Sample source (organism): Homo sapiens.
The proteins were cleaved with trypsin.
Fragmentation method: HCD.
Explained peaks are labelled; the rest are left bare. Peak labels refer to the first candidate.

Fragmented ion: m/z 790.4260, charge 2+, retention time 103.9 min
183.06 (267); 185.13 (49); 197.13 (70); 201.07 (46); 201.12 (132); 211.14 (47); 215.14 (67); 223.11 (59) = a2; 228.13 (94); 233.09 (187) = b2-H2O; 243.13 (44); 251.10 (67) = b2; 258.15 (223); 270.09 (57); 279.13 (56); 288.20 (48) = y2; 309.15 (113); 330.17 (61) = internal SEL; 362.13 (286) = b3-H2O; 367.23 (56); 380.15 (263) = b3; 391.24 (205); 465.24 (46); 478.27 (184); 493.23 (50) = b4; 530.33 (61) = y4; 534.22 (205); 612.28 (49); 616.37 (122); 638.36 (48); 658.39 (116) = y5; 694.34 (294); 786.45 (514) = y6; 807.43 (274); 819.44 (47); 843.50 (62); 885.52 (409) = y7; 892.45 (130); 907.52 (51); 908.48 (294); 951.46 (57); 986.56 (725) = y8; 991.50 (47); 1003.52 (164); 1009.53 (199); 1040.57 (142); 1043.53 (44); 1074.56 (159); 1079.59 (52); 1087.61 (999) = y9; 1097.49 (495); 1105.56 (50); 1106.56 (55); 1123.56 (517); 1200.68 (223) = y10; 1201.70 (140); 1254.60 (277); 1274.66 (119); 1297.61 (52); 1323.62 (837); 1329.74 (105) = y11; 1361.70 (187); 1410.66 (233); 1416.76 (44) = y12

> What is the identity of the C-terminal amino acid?
R (arginine).

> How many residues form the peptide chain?
13 residues.

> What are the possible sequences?
YSELTTVQQQ(deam)LIR
Est. probability: 95%
Other contenders: YSELTTVQQ(deam)QLIR (5%)

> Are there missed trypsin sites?
Zero missed sites.

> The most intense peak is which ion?
The peak at m/z 1087.61 is y9: the last 9 residues (TTVQQQLIR), charge 1+.

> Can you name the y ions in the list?
y2, y4, y5, y6, y7, y8, y9, y10, y11 and y12.

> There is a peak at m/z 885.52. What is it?
Peak m/z 885.52 -> y7: the last 7 residues (VQQQLIR), charge 1+.